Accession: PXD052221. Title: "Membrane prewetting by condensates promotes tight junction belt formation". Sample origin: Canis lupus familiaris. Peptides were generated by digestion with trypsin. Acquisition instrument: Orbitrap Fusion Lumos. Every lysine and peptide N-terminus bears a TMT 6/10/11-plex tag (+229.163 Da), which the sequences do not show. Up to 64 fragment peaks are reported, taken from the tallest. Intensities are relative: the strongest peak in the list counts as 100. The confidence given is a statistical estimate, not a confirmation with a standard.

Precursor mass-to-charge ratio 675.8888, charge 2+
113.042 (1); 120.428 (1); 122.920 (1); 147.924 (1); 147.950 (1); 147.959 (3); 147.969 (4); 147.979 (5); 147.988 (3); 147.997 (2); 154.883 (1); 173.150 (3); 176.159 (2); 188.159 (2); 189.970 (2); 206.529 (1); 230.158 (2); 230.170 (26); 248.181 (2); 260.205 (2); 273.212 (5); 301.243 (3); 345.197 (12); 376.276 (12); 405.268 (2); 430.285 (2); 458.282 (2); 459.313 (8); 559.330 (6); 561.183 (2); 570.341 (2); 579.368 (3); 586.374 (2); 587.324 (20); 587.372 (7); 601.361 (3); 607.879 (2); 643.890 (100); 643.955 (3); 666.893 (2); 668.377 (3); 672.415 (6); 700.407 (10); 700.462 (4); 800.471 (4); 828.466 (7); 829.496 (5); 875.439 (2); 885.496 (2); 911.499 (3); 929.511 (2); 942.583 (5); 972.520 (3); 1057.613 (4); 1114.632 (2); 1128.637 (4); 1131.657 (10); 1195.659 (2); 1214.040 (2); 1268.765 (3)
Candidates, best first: {"DLEIQM[Oxidation]K": "confident"}
Molecular formula: C53[13C]8H105N11[15N]2O18S; Monoisotopic mass: 1349.7630 Da; Mass error: +0.0 ppm; Explained intensity: 68%; Bond coverage: 6 of 6; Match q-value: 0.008; Measured neutral mass: 1349.763 Da
Peak annotations: 230.17 = whole tag; 345.20 = b1; 376.28 = y1; 430.29 = a2; 458.28 = b2; 459.31 = y2-CH4SO; 559.33 = a3; 587.32 = b3; 587.37 = y3-CH4SO; 643.89 = precursor-CH4SO++; 672.42 = a4; 700.41 = b4; 800.47 = a5; 828.47 = b5; 829.50 = y5-CH4SO; 911.50 = b6-CH4SO; 942.58 = y6-CH4SO